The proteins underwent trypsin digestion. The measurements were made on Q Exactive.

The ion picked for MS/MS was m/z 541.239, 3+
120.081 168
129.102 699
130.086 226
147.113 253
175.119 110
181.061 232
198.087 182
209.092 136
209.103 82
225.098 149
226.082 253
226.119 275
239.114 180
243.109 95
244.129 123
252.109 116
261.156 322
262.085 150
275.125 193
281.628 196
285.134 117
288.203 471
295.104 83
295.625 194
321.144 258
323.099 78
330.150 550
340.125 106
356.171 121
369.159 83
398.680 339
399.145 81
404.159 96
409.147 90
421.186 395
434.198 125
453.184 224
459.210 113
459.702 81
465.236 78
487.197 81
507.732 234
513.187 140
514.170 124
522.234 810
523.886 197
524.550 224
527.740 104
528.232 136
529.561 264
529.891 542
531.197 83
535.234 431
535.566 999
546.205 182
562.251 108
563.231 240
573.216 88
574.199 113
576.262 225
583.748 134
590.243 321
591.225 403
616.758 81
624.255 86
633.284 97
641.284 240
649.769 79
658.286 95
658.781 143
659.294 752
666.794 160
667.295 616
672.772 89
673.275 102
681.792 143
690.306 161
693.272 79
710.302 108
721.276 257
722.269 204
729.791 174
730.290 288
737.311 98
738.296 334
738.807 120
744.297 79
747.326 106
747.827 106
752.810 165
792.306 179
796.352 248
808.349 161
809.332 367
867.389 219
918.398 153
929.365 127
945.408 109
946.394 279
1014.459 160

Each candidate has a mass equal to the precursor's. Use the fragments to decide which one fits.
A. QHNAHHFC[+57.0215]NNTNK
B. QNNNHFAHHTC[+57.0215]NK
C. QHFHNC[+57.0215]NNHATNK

B: QNNNHFAHHTC[+57.0215]NK.

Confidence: 99%
Peak identities: {"120.081": "imm(F)", "129.102": "y1-18", "130.086": "y1-17", "147.113": "y1", "209.103": "int(AH)", "225.098": "b2-18", "226.082": "b2-17", "239.114": "int(HT)", "243.109": "b2", "244.129": "y2-17", "252.109": "int(NH)", "261.156": "y2", "262.085": "int(TC[+57.0215])", "275.125": "int(HH)", "285.134": "int(HF)", "295.625": "b5-18^2", "321.144": "y5-18^2", "330.150": "y5^2", "340.125": "b3-17", "356.171": "int(HFA)", "369.159": "b6-18^2", "398.680": "y6^2", "399.145": "int(HTC[+57.0215])", "404.159": "y3-17", "421.186": "y3", "434.198": "y7^2", "453.184": "b4-18", "507.732": "y8^2", "513.187": "int(HTC[+57.0215]N)", "522.234": "y4", "535.234": "precursor-18^3", "535.566": "precursor-17^3", "576.262": "y9^2", "590.243": "b5-18", "591.225": "b5-17", "633.284": "y10^2", "641.284": "y5-18", "659.294": "y5", "672.772": "b11-17^2", "673.275": "b11-17^2 M+1", "681.792": "y11-17^2", "690.306": "y11^2", "729.791": "b12-17^2", "730.290": "b12-17^2 M+1", "737.311": "b6-18", "738.296": "b12^2", "738.807": "y12-17^2", "747.326": "y12^2", "747.827": "y12^2 M+1", "796.352": "y6", "808.349": "b7-18", "809.332": "b7-17", "867.389": "y7", "945.408": "b8-18", "946.394": "b8-17", "1014.459": "y8"}